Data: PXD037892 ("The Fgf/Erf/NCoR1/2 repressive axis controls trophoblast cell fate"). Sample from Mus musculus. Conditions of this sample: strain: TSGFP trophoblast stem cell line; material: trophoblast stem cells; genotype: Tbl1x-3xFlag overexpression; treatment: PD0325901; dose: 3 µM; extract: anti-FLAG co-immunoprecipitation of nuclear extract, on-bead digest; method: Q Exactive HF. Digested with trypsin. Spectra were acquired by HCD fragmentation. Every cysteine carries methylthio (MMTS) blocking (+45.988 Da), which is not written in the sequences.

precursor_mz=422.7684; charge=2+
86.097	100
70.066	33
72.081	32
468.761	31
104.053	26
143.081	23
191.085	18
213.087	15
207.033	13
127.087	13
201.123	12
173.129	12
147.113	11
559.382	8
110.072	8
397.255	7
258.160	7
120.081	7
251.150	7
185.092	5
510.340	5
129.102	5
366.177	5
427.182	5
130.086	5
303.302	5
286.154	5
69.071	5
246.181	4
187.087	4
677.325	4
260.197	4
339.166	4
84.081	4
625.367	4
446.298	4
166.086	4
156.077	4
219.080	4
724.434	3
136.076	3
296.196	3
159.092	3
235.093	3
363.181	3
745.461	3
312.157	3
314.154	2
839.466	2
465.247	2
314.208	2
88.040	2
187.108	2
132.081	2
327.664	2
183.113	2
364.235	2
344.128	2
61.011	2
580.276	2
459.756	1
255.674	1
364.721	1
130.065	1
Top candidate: VWLSIVK
Confidence: probable
Modified residues: none
Formula: C42H69N9O9
Calculated mass: 843.5218 Da
Cleavages seen: 5 of 6
Protein's organism: Mus musculus
Marked peaks: 86.097 is Imm-L/I; 72.081 is Imm-V; 147.113 is y(1); 559.382 is y(5); 258.160 is a(2); 129.102 is y(1)-H2O; 130.086 is y(1)-NH3; 286.154 is b(2); 246.181 is y(2); 84.081 is Imm-K-NH3; 446.298 is y(4); 296.196 is int LSI-H2O; 159.092 is Imm-W; 745.461 is y(6); 314.208 is int LSI; 364.721 is y(6)-NH3++
Another precursor seems to contribute: ISMPDVDLHIK (3+, m/z 423.23): 201.123 is b(2); 260.197 is y(2); 397.255 is y(3); 510.340 is y(4); 625.367 is y(5); 724.434 is y(6); 839.466 is y(7)